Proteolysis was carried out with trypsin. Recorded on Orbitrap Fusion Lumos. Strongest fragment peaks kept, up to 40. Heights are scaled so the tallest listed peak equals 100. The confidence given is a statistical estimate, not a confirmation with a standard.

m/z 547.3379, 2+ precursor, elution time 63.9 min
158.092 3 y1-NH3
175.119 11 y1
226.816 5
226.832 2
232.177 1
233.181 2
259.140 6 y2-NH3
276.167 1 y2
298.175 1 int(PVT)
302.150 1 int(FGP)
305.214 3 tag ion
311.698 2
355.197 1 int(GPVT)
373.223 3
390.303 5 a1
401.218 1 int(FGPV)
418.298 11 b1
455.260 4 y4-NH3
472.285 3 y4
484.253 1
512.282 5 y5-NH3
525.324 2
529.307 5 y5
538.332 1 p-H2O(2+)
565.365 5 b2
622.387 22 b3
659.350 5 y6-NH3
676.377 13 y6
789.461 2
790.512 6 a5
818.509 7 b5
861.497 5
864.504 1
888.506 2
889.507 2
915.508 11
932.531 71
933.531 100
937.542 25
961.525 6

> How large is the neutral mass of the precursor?
1092.661 Da, which is the difference m/z − 1.00728 multiplied by 2.

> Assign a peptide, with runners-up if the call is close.
(tmtpro)-IFGPVTR
P(correct): 99%
Could also be: n/a